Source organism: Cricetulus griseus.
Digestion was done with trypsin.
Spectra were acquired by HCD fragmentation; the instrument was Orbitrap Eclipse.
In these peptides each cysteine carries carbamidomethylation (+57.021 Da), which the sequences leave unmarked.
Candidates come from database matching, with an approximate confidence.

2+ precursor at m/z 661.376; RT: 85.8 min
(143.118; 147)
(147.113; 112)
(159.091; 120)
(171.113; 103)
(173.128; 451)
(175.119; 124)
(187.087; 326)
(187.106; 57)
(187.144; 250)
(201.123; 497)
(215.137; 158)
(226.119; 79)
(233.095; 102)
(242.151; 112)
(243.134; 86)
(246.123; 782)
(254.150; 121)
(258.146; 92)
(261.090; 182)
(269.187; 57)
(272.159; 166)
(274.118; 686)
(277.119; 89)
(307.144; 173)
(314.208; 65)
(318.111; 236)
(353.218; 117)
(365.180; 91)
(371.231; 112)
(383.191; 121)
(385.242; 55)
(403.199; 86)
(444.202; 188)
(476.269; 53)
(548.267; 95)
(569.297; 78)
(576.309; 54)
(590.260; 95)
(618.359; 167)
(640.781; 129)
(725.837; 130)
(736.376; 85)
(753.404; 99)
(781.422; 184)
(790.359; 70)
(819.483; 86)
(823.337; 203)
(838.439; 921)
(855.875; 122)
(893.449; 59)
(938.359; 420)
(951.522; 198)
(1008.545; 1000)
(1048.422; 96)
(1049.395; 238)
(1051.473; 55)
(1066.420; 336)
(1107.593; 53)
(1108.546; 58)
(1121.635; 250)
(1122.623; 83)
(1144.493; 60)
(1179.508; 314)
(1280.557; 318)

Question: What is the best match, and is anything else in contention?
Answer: {"SLIGLGYTQTLR": "near certain"}

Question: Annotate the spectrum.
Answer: a2 (173.128); y1 (175.119); b2 (201.123); b3 (314.208); b4-H2O (353.218); b4 (371.231); y8++ (476.269); y5 (618.359); y6 (781.422); y7 (838.439); y8 (951.522); y9 (1008.545); y10 (1121.635)

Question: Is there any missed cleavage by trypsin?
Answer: Zero missed sites.

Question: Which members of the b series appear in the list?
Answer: b2, b3 and b4.

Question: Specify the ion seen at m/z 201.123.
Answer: At m/z 201.123 the ion is b2, which denotes the first 2 residues (SL), charge 1+.